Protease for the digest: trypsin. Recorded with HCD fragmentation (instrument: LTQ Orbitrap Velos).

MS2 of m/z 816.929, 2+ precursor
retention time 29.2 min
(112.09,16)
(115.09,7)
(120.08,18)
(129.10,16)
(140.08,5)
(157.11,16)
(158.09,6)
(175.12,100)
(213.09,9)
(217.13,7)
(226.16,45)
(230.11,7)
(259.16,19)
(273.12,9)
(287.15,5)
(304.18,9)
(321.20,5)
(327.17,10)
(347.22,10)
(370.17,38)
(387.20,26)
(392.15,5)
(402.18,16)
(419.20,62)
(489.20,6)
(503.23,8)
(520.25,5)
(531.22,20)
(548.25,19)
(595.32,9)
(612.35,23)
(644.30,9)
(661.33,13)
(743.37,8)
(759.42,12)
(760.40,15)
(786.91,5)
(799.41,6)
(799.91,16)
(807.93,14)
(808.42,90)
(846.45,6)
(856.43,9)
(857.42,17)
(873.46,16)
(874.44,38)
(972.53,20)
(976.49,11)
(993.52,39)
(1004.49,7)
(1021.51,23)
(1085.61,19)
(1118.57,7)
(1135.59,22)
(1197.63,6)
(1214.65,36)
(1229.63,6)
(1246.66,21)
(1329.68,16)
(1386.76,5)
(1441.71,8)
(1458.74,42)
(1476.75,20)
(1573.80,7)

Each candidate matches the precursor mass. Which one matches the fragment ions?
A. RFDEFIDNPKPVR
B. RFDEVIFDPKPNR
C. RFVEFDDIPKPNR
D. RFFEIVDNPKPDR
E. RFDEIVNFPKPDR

Which one? E, RFDEIVNFPKPDR.

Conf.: 0.99
Ions assigned: imm R-NH3 (112.09), imm F (120.08), y1-H2O (157.11), y1-NH3 (158.09), y1 (175.12), int PD (213.09), int PK (226.16), y2-NH3 (273.12), b2-NH3 (287.15), b2 (304.18), y3-NH3 (370.17), y3 (387.20), int FDE (392.15), b3-NH3 (402.18), b3 (419.20), a4 (520.25), b4-NH3 (531.22), b4 (548.25), y5-NH3 (595.32), y5 (612.35), b5-NH3 (644.30), b5 (661.33), b6-NH3 (743.37), y6 (759.42), b6 (760.40), precursor-H2O^2 (807.93), precursor-NH3^2 (808.42), a7 (846.45), b7-H2O (856.43), b7-NH3 (857.42), y7 (873.46), b7 (874.44), y8 (972.53), a8 (993.52), b8-NH3 (1004.49), b8 (1021.51), y9 (1085.61), b9 (1118.57), y10-NH3 (1197.63), y10 (1214.65), b10-NH3 (1229.63), b10 (1246.66), y11 (1329.68), b12-NH3 (1441.71), b12 (1458.74), y12 (1476.75)